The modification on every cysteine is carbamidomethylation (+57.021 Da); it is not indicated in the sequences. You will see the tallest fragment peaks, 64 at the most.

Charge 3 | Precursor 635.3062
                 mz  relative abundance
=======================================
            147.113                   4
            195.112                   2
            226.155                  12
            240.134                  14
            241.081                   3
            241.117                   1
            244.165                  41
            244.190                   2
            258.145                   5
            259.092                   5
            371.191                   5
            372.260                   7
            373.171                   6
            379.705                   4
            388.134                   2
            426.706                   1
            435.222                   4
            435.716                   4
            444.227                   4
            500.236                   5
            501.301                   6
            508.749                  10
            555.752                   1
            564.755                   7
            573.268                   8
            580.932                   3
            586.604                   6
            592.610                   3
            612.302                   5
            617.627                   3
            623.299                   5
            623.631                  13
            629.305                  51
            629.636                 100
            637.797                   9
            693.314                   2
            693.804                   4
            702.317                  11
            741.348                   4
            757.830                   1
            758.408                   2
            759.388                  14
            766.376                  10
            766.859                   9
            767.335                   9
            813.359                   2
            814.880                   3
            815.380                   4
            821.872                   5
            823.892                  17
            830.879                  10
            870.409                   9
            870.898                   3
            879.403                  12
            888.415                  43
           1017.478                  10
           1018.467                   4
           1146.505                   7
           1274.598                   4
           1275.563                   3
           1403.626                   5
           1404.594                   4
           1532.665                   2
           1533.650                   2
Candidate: KEDKEKEEEEEEKPK (prob. 0.90)
Modified residues: none
Molecular formula: C79H130N20O34
Explained intensity: 79%
Cleavages seen: 12 of 14
Protein: Caldesmon (CALD1, Q05682)
Species: Homo sapiens
Measured neutral mass: 1902.897 Da
Fragment ions: 629.636 parent-NH3+++, 629.305 parent-H2O+++, 244.165 y(2)+, 823.892 y(13)++, 240.134 b(2)-H2O+, 759.388 y(6)+, 226.155 y(2)-H2O+, 879.403 b(14)++, 702.317 b(11)++, 508.749 b(8)++, 766.376 y(12)++, 830.879 b(13)++, 1017.478 y(8)+, 637.797 b(10)++, 870.409 b(7)-NH3+, 573.268 b(9)++, 372.260 y(3)+, 1146.505 y(9)+, 564.755 b(9)-NH3++, 373.171 b(3)+, 501.301 y(4)+, 500.236 b(8)-NH3++, 371.191 b(6)-NH3++, 259.092 EE internal, 612.302 b(5)-H2O+, 1403.626 b(11)+, 821.872 b(13)-H2O++, 258.145 b(2)+, 444.227 b(7)++, 435.716 b(7)-NH3++, 147.113 y(1)+, 435.222 b(7)-H2O++, 693.804 b(11)-NH3++, 379.705 b(6)++, 815.380 y(13)-NH3++, 241.081 EE-H2O internal, 814.880 y(13)-H2O++, 592.610 y(14)+++, 870.898 b(14)-NH3++, 693.314 b(11)-H2O++, 388.134 EEE internal, 1532.665 b(12)+, 758.408 b(6)+, 757.830 b(12)-H2O++, 241.117 b(2)-NH3+

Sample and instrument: Species of origin: Homo sapiens. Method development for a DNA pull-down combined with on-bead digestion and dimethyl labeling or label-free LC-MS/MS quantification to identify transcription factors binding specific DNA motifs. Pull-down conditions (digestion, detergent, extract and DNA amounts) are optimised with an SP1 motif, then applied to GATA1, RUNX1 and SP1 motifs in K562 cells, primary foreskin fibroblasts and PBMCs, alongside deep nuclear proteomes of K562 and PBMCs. The sample: material: peripheral blood mononuclear cell nuclear extract; treatment: none (nuclear proteome); extract: nuclear extract, FASP digest; method: label-free, SAX fractionation; fraction: SAX pH 4. For digestion, trypsin was used. The fragmentation method was HCD.